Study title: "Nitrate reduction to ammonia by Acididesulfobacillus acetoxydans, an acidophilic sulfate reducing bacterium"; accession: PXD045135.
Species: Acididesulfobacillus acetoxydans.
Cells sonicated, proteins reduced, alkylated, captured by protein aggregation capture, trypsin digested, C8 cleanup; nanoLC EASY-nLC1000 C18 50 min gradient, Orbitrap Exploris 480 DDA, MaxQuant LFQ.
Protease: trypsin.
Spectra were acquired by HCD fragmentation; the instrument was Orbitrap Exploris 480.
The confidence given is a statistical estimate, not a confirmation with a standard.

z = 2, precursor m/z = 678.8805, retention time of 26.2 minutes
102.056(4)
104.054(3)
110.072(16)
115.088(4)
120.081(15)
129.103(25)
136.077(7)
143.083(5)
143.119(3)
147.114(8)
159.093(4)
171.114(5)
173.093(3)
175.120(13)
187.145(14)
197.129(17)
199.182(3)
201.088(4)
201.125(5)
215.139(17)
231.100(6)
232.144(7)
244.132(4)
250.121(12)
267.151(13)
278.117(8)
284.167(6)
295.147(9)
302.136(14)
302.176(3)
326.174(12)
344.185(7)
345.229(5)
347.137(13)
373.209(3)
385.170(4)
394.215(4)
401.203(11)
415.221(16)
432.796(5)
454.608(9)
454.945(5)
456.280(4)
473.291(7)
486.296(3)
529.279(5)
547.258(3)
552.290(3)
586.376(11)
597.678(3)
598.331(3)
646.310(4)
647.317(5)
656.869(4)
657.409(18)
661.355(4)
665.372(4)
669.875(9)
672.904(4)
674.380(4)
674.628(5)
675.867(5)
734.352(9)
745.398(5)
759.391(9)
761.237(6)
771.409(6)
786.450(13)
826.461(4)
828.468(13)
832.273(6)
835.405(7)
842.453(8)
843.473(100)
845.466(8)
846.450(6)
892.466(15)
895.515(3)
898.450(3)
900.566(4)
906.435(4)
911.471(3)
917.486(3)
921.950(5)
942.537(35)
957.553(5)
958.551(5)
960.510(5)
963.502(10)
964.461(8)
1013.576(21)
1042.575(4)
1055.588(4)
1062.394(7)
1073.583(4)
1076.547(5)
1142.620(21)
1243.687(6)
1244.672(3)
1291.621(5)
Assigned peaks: immonium E = 102.056; AV-CO internal = 143.119; AV internal = 171.114; EA-CO internal = 173.093; y1 = 175.120; a2 = 187.145; b2-H2O = 197.129; EA internal = 201.088; b2 = 215.139; TE internal = 231.100; y2 = 232.144; TEA internal = 302.136; b3-H2O = 326.174; b3 = 344.185; y3 = 345.229; TEAV internal = 401.203; b4 = 415.221; y4 = 473.291; y5 = 586.376; y6 = 657.409; precursor-H2O++ = 669.875; y7 = 786.450; y8-NH3 = 826.461; y8 = 843.473; y9 = 942.537; y10 = 1013.576; y11 = 1142.620; y12 = 1243.687
Rank 1: ITEAVGEALQLGR, secure, 99%
Modifications: none; Molecular formula: C58H101N17O20; Calculated monoisotopic mass: 1355.7409 Da; Intensity explained: 48%; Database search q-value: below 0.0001; Observed mass: 1355.746 Da; Stretches of unproven order: none